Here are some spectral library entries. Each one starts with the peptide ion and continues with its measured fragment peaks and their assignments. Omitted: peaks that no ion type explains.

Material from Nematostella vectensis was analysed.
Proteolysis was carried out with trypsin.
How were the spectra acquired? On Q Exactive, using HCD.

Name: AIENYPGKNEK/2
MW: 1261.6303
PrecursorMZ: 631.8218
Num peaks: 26
129.102 20 y1-H2O
130.086 6 y1-NH3
136.075 6 imm(Y)
147.113 16 y1
157.134 100 a2
185.129 43 b2
226.082 6 internal-EN-H2O
244.093 19 internal-EN
258.145 3 y2-H2O
283.176 13 internal-PGK
314.171 7 b3
390.197 6 y3
428.213 5 b4
526.262 6 internal-PGKNE
530.757 13 y9-H2O^2
539.768 19 y9^2
575.318 3 y5
591.272 5 b5
623.307 7 parent-NH3^2
654.364 5 y6-H2O
655.352 5 y6-NH3
672.367 70 y6
835.431 16 y7
932.445 5 y8-NH3
949.468 13 y8
1078.527 20 y9
Assignment confidence: high, 99%

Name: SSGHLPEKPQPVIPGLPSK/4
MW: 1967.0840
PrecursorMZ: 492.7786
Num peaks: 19
147.113 33 y1
155.081 15 internal-PG
185.165 19 internal-VI-CO
213.159 19 internal-VI
226.119 29 internal-PQ
234.145 23 y2
251.151 15 internal-HL
299.681 52 y6^2
308.172 17 internal-GHL
313.187 20 y3-H2O
331.197 91 y3
341.156 15 a4
369.150 22 b4
482.236 49 b5
501.300 21 y5
522.758 21 b10-NH3^2
531.271 20 b10^2
598.356 100 y6
629.333 36 b12^2
Assignment confidence: high, 99%

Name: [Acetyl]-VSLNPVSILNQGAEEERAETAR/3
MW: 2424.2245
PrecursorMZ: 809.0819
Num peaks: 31
169.134 4 internal-PV-CO
175.119 2 y1
197.128 3 internal-PV
201.123 8 a2
211.108 4 b2-H2O
228.134 3 internal-LN
229.118 13 b2
284.160 2 internal-PVS
311.171 2 internal-NPV
314.207 3 a3
315.166 13 internal-SLN
324.192 13 b3-H2O
342.203 6 b3
347.203 3 y3
456.245 3 b4
609.789 3 y11^2
673.817 3 y12^2
695.351 1 y19^3
730.838 12 y13^2
787.381 19 y14^2
843.922 9 y15^2
887.439 27 y16^2
936.972 8 y17^2
976.501 2 y18-H2O^2
976.986 5 y18-NH3^2
985.499 100 y18^2
1033.510 1 y19-H2O^2
1034.009 4 y19-NH3^2
1042.521 33 y19^2
1099.059 2 y20^2
1142.581 4 y21^2
Assignment confidence: high, 99%

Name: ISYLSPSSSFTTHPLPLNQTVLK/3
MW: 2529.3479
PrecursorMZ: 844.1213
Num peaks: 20
185.093 7 internal-SP
201.124 29 b2
223.108 13 internal-SY-CO
249.159 24 internal-YL-CO
251.103 17 internal-SY
260.196 16 y2
277.155 11 internal-YL
346.176 70 b3-H2O
364.186 48 b3
835.428 22 b8
891.988 6 y16^2
912.552 30 y8
935.506 15 y17^2
975.510 7 y18-NH3^2
984.033 100 y18^2
1027.549 80 y19^2
1084.098 24 y20^2
1122.691 65 y10
1209.130 12 y22^2
1259.733 13 y11
Assignment confidence: high, 99%

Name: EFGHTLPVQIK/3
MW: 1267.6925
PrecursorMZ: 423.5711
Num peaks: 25
101.071 31 imm(Q)
110.071 43 imm(H)
120.081 84 imm(F)
129.102 56 y1-H2O
130.086 24 y1-NH3
147.113 51 y1
169.134 33 internal-PV-CO
195.088 27 internal-GH
197.128 31 internal-PV
215.139 21 internal-TL
228.134 21 internal-VQ
259.108 19 b2-H2O
260.196 21 y2
292.692 79 y5^2
296.133 21 internal-GHT
325.187 85 internal-PVQ
370.245 27 y3-H2O
371.227 46 y3-NH3
388.259 22 y3
438.272 19 internal-LPVQ
453.188 44 b4-H2O
487.324 34 y4
554.235 93 b5-H2O
584.377 100 y5
667.319 25 b6-H2O
Assignment confidence: high, 99%

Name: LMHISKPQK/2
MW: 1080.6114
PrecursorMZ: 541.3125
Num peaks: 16
84.081 40 imm(K-NH3)
86.097 11 imm(L/I)
101.108 11 imm(K)
110.072 52 imm(H)
129.102 56 y1-H2O
130.086 17 y1-NH3
147.113 41 y1
217.137 18 a2
372.224 26 y3
382.191 39 b3
410.246 13 y7-H2O^2
419.250 100 y7^2
484.772 19 y8^2
587.352 25 y5
700.435 22 y6
837.498 14 y7
Assignment confidence: high, 98%